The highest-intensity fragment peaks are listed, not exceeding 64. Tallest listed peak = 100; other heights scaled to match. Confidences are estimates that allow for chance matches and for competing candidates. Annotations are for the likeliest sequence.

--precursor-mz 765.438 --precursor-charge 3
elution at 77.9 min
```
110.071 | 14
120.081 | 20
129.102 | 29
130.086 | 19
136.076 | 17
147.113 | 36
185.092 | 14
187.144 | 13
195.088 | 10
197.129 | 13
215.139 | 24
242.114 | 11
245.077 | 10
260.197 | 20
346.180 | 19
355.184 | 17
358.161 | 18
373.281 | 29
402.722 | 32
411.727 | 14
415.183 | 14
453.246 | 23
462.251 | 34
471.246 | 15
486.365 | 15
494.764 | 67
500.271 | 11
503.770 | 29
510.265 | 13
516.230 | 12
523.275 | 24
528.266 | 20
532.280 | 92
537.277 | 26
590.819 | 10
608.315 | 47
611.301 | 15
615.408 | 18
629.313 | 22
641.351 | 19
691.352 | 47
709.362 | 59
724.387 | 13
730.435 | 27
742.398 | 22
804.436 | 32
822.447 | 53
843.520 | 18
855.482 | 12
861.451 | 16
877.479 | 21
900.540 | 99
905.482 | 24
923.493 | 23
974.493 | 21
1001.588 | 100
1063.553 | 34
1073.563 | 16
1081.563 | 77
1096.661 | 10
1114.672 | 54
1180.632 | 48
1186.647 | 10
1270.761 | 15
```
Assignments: 1001.588 [y9], 900.540 [y8], 532.280 [b11-H2O 2+], 1081.563 [b11], 709.362 [b7], 1114.672 [y10], 822.447 [b8], 1180.632 [b12], 608.315 [b6], 691.352 [b7-H2O], 147.113 [y1], 462.251 [b9 2+], 1063.553 [b11-H2O], 804.436 [b8-H2O], 402.722 [b8-H2O 2+], 503.770 [b10-H2O 2+], 129.102 [y1-H2O], 373.281 [y3], 730.435 [y6], 537.277 [b5], 905.482 [b9-H2O], 215.139 [int(TL)], 453.246 [b9-H2O 2+], 923.493 [b9], 260.197 [y2], 346.180 [b7-H2O 2+], 130.086 [y1-NH3], 615.408 [y5], 843.520 [y7], 358.161 [int(IDE)], 355.184 [b7 2+], 1270.761 [y12], 486.365 [y4], 471.246 [int(IDEI)], 110.071 [Imm-H], 411.727 [b8 2+], 415.183 [int(GIDE)], 187.144 [y3 2+], 197.129 [int(TL-H2O)], 195.088 [b2], 245.077 [int(DE)], 590.819 [b12 2+], 1096.661 [y10-H2O]
First choice: HGQTLATLTTGVLTGIDEILIK, probability 99%
PTMs: none
Chemical formula: C102H176N26O33
Calculated mass: 2293.2893 Da
Protein match: UDP-N-acetylglucosamine 2-epimerase (non-hydrolyzing) (GQ588_14350, A0A857DL98)
Residues: 70-91
Observed mass: 2293.292 Da
Residues whose order the peaks leave open: H1-G2, Q3-L5
Further peaks fit a co-eluting peptide: DIREELAFVLYAPTQFVSAK, charge 3, m/z 766.41; its peaks: 877.479 [y8], 974.493 [b8], 1073.563 [b9], 1186.647 [b10]

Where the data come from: The sample derives from Dehalobacter restrictus. The enzyme used for digestion was trypsin. Instrument used: Orbitrap Exploris 480. Fragmentation used: HCD.